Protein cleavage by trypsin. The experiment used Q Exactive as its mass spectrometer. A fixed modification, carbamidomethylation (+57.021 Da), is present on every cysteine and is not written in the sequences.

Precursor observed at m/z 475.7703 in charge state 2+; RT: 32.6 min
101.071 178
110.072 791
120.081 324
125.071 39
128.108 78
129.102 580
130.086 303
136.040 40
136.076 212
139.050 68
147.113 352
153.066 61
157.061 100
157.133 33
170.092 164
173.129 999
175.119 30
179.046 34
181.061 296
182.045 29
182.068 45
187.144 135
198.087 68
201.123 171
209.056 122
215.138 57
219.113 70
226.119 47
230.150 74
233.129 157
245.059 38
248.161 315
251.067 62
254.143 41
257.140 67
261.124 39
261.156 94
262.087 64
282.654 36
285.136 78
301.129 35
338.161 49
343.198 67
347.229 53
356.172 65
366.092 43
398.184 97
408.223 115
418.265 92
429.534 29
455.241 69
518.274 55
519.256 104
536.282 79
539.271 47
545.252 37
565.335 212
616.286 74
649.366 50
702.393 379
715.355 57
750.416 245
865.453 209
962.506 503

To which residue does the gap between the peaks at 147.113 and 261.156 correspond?
The gap comes to 114.043. The residue that fits is asparagine (N), residue mass 114.043.

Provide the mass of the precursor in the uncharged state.
It is 949.526 Da, since (m/z − 1.00728) × 2 gives that value.

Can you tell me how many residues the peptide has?
Length: 8 residues.

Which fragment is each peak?
147.113,y1 +K
261.156,y2 +N
408.223,y3 +F
536.282,y4 +Q
649.366,y5 +I
750.416,y6 +T
201.123,b2 +TV
129.102,y1-H2O
130.086,y1-NH3
518.274,y4-H2O
519.256,y4-NH3
173.129,a2
343.198,internal TIQ
101.071,immonium Q
120.081,immonium F

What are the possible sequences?
TVTIQFNK
How sure: high
Apparently also in the isolation window: NM[Oxidation]SDPYHFAVTK (3+), giving y2 248.161, b2 262.087, y3 347.229, y4 418.265, y5 565.335, y6 702.393, y7 865.453, y8 962.506